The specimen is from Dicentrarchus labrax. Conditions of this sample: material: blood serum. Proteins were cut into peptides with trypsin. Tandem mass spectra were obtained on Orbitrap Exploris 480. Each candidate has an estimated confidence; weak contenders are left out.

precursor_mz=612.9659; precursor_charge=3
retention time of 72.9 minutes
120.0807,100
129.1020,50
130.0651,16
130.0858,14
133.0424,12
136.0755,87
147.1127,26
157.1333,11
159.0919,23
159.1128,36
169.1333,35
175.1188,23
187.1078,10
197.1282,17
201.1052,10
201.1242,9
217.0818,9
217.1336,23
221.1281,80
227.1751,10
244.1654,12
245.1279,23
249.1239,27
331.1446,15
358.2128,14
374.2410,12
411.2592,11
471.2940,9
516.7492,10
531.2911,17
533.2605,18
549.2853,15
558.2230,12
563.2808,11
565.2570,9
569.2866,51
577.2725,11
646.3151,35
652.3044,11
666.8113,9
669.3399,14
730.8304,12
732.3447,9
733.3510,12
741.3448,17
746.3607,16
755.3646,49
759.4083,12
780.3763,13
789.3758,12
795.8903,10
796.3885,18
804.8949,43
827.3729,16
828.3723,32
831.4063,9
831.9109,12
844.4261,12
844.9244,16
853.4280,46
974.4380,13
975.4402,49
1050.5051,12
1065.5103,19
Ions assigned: 147.1127 (y1) | 374.2410 (y3) | 577.2725 (y10^2) | 669.3399 (y12^2) | 755.3646 (y14^2) | 804.8949 (y15^2) | 853.4280 (y16^2) | 569.2866 (y16^3) | 129.1020 (y1-H2O) | 130.0858 (y1-NH3) | 746.3607 (y14-H2O^2) | 795.8903 (y15-H2O^2) | 796.3885 (y15-NH3^2) | 844.4261 (y16-H2O^2) | 844.9244 (y16-NH3^2) | 201.1052 (a2)
Suggested sequence: MPVGDAITGNQILDQVK, carrying a calcium ion in place of two protons (+37.947 Da) at an undetermined site [toss-up]